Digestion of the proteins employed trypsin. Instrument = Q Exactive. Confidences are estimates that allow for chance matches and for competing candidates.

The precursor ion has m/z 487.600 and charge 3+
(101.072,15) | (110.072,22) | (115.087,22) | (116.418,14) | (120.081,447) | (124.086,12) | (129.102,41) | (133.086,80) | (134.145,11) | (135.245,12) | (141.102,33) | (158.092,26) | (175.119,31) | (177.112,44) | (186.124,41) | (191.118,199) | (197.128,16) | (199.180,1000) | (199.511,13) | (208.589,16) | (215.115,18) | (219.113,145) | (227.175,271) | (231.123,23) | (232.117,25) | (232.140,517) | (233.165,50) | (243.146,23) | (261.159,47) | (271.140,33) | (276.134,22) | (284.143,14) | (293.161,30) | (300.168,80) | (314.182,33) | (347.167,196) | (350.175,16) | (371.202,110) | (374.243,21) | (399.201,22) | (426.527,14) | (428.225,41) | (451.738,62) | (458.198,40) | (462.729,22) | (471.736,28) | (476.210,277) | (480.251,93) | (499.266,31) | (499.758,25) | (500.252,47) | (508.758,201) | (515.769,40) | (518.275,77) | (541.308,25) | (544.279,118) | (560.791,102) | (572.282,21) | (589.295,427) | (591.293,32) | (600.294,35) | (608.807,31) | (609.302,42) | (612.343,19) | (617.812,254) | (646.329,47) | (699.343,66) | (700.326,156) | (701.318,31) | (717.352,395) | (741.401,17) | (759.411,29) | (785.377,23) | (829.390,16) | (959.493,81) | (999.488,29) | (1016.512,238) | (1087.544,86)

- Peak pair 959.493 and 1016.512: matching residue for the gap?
  The spacing comes out at 57.019. That corresponds to glycine (G), residue mass 57.021.

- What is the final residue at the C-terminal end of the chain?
  R, arginine.

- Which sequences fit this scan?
  LIFAGK(gg)QLEDGR (99%)

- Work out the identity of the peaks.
  101.072 → immonium Q
120.081 → immonium F
158.092 → y1-17
175.119 → y1
191.118 → FA-28 internal
199.180 → a2
215.115 → y2-17
219.113 → FA internal
227.175 → b2
232.140 → y2
233.165 → IF-28 internal
261.159 → IF internal
276.134 → FAG internal
300.168 → GK(gg) internal
347.167 → y3
350.175 → y6-18^2
371.202 → K(gg)Q internal
374.243 → b3
428.225 → GK(gg)Q internal
458.198 → y4-18
471.736 → y7-17^2
476.210 → y4
480.251 → y7^2
499.266 → AGK(gg)Q internal
499.758 → y8-18^2
508.758 → y8^2
518.275 → FAGK(gg) internal
541.308 → GK(gg)QL internal
544.279 → y9^2
589.295 → y5
608.807 → y10-18^2
609.302 → y10-17^2
617.812 → y10^2
699.343 → y6-18
700.326 → y6-17
717.352 → y6
959.493 → y7
999.488 → y8-17
1016.512 → y8
1087.544 → y9

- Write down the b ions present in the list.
  b2 and b3.